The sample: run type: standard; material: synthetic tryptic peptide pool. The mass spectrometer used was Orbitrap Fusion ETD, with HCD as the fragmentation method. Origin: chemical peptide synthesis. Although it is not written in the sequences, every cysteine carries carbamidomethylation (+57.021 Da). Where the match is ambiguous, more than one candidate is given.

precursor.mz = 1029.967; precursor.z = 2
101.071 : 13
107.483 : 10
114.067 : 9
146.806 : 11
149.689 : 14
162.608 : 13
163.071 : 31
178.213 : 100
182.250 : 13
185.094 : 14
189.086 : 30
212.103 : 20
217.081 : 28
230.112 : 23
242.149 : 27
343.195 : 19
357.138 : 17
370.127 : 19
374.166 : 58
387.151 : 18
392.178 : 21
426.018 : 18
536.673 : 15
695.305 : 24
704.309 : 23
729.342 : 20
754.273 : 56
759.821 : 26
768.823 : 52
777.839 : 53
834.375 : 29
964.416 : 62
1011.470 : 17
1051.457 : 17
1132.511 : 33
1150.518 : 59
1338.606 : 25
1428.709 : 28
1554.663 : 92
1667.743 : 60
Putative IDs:
1. NDTGNDHPISVSTSEIQTSG 90%
Molecular formula: C82H131N25O37
Calculated monoisotopic mass: 2057.9138 Da
Intensity explained: 70%
Backbone bonds with an ion: 8 of 19
Measured neutral mass: 2057.919 Da
Order not fixed by the main ion series: N1-H7, P8-I9, S12-T13, S14-E15, Q17-T18, S19-G20
Annotated peaks: 101.071 -> imm Q; 163.071 -> y2; 189.086 -> internal ST; 212.103 -> internal QT-18; 217.081 -> internal DT; 230.112 -> internal QT; 242.149 -> internal IQ; 343.195 -> internal IQT; 370.127 -> b4-18; 374.166 -> y4-18; 392.178 -> y4; 704.309 -> y7-17; 754.273 -> b7; 768.823 -> b15-18^2+; 777.839 -> b15^2+; 834.375 -> b16^2+; 964.416 -> b9; 1051.457 -> b10; 1132.511 -> b11-18; 1150.518 -> b11; 1338.606 -> b13; 1554.663 -> b15; 1667.743 -> b16